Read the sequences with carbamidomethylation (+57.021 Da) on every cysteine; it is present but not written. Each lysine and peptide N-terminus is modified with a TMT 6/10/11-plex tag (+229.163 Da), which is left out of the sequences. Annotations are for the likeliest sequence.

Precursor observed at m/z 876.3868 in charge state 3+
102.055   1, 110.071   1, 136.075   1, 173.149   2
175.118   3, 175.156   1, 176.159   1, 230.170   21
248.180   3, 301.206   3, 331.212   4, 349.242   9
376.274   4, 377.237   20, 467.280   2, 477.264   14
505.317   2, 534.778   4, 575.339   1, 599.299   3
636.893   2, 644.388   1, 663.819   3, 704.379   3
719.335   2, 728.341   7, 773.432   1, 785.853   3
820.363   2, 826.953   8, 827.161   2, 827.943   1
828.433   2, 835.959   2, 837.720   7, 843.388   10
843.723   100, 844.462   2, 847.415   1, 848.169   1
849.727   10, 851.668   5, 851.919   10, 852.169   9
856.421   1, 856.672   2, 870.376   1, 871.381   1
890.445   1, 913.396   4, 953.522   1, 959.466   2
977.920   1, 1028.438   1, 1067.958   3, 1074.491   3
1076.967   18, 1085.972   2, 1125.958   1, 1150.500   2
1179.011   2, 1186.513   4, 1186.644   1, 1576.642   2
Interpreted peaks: 376.27 y1, 505.32 y2, 331.21 y3++, 953.52 y5, 477.26 y5++, 534.78 y6++, 599.30 y7++, 663.82 y8++, 728.34 y9++, 785.85 y10++, 1125.96 y16++, 377.24 b1, 575.34 b3, 704.38 b4, 890.45 b6, 644.39 y3-NH3, 773.43 y4-NH3, 719.34 y9-H2O++, 820.36 y11-H3PO4++, 913.40 y13-H3PO4++, 977.92 y14-H3PO4++, 1028.44 y15-H3PO4++, 1076.97 y16-H3PO4++, 959.47 b7-H3PO4, 1074.49 b8-H3PO4, 1576.64 b12-H3PO4, 349.24 a1, 843.72 prec-H3PO4+++, 870.38 prec-H2O+++, 102.06 immonium E, 136.08 immonium Y, 230.17 whole tag
Shortlist: {"FPTEGES[+79.9663]DEEEDYEREK": "99%"}
Mods: phosphorylation on S7 | Backbone bonds with an ion: 13 of 16 | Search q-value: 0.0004 | Protein match: Splicing factor 45 (rbm17, A0A8M2BC07) | Species: Danio rerio | Precursor neutral mass: 2626.139 Da | Residues the ladder does not order: P2-T3, G5-E6, Y13-E14

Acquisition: The sample derives from Danio rerio. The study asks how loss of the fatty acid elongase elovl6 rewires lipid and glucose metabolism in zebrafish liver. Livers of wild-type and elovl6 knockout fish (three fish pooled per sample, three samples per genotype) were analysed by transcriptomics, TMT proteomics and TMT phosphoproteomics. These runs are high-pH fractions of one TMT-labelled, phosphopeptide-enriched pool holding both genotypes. Sample conditions: material: liver; extract: IMAC phosphopeptide enrichment; tmt mix: wild type and elovl6 knockout livers. The enzyme used for digestion was trypsin. Acquired on Q Exactive Plus with HCD.